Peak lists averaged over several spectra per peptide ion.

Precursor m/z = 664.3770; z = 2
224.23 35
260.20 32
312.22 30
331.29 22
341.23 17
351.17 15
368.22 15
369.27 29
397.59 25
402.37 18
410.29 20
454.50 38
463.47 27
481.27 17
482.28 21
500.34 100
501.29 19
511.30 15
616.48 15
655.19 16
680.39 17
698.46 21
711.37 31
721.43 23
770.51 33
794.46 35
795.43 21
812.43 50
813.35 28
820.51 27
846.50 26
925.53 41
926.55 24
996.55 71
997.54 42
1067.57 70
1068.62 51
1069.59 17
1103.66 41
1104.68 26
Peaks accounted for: 1103.66: y11; 260.20: y2; 369.27: b4; 846.50: y8; 1104.68: y11 iso1; 926.55: b9; 331.29: y3; 482.28: b5; 402.37: y4; 341.23: a4; 655.19: precursor-18^2; 351.17: b4-18; 616.48: y6
Likeliest peptide: Q[-17.0265]IGSLTETLAAIK (very strong, 99%)
Modified residues: cyclisation to pyroglutamate on Q1; Elemental formula: C59H102N14O20; Theoretical neutral mass: 1326.7395 Da; Bond coverage: 7 of 12; Protein: Enolase (eno, P0A6P9); Organism: Escherichia coli; Order not fixed by the main ion series: Q1-I2, G3-S4, T6-E7, T8-L9, I12-K13

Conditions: The analysed material came from Escherichia coli. Spectra were acquired by HCD fragmentation. Fragments were measured at unit resolution, so match them within 0.5 m/z.